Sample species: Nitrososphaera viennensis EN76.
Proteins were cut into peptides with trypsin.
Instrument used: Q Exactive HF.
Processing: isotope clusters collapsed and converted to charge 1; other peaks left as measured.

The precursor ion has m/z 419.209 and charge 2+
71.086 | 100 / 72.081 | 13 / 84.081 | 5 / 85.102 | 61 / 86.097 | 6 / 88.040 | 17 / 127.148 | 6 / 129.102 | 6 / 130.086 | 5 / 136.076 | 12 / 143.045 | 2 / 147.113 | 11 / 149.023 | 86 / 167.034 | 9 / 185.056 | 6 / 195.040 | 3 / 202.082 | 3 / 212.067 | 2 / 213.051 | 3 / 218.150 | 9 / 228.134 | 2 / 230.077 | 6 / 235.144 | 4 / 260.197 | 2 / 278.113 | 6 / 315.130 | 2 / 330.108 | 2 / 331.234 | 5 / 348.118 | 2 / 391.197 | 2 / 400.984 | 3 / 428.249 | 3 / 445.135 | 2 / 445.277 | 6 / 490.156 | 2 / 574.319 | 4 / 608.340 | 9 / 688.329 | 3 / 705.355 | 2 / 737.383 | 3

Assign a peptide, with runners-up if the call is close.
DNYNLAK (prob. 99%)

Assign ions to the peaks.
m/z 84.081: imm. K-NH3
m/z 86.097: imm. L/I
m/z 88.040: a1+
m/z 129.102: y1-H2O+
m/z 130.086: y1-NH3+
m/z 136.076: imm. Y
m/z 147.113: y1+
m/z 202.082: a2+
m/z 212.067: b2-H2O+
m/z 213.051: b2-NH3+
m/z 218.150: y2+
m/z 230.077: b2+
m/z 331.234: y3+
m/z 391.197: int. YNL
m/z 428.249: y4-NH3+
m/z 445.277: y4+
m/z 490.156: b4-NH3+
m/z 608.340: y5+
m/z 705.355: y6-NH3+